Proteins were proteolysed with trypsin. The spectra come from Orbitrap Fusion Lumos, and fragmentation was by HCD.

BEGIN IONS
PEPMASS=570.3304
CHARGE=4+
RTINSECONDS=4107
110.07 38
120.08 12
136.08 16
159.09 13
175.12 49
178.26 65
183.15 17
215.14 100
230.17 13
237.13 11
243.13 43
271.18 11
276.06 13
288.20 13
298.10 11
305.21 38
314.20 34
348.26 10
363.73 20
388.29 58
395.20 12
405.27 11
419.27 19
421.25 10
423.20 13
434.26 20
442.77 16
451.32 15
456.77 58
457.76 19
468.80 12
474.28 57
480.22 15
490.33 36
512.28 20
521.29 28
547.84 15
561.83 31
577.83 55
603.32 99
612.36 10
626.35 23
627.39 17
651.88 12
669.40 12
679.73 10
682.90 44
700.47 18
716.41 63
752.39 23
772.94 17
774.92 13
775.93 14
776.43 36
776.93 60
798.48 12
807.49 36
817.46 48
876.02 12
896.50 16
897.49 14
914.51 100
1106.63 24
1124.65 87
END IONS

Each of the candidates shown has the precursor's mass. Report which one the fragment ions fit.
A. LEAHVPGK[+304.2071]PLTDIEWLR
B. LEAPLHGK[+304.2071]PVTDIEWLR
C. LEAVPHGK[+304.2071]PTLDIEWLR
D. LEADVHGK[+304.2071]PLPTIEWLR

D, which is LEADVHGK[+304.2071]PLPTIEWLR. Matches among the b and y ions: 6 for A, 6 for B, 6 for C and 15 for D.

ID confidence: secure
Assignments:
ion	m/z
a2	215.14
y7	914.51
y4	603.32
y9	1124.65
y5	716.41
y3	474.28
b8^2	577.83
y1	175.12
y6	817.46
b10^2	682.90
b2	243.13
intact tag	305.21
imm. H	110.07
y11^2	807.49
int(GK[+304.2071])	490.33
y9-H2O	1106.63
b9^2	626.35
y7^2	457.76
int(GK[+304.2071]PL)	700.47
b12-H2O^2	772.94
int(HGK[+304.2071])	627.39
y7-H2O	896.50
imm. W	159.09
y2	288.20
int(ADVH)	423.20
y11-H2O^2	798.48
y12^2	876.02
y2-NH3	271.18
int(VH)	237.13